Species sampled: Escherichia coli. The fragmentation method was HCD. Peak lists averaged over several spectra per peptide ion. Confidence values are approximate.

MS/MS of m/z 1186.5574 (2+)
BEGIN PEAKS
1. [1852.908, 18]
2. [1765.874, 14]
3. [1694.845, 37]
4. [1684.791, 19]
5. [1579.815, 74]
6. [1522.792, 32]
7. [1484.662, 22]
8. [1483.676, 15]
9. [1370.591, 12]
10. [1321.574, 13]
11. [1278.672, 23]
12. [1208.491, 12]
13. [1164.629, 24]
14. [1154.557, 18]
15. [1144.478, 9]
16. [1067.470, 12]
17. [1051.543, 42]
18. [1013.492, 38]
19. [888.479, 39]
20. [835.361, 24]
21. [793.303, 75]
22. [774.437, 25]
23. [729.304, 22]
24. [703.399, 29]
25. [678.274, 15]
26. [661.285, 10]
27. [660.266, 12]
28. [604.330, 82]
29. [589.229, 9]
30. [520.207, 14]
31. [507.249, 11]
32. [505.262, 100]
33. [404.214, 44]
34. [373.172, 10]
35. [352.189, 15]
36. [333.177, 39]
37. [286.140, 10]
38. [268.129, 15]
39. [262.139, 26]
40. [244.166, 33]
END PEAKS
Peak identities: 262.139: y2; 268.129: b3-H2O; 286.140: b3; 333.177: y3; 373.172: b4; 404.214: y4; 505.262: y5; 520.207: b5; 589.229: b6-H2O; 604.330: y6; 660.266: b7-H2O; 678.274: b7; 703.399: y7; 729.304: b8-CH4SO; 774.437: y8; 793.303: b8; 888.479: y9; 1051.543: y10; 1144.478: b12-CH4SO; 1154.557: precursor-CH4SO++; 1164.629: y11; 1208.491: b12; 1278.672: y12; 1321.574: b13; 1522.792: y14; 1579.815: y15; 1694.845: y16; 1765.874: y17; 1852.908: y18
Candidates, best first: {"PSTSM[+15.9949]SADGPFNLYNAVVTAADK": "99%"}
Calculated monoisotopic mass: 2371.1002 Da
Matched intensity: 81%
Organism: Escherichia coli
Order not shown by the fragments: P1-T3, P10-F11, D22-K23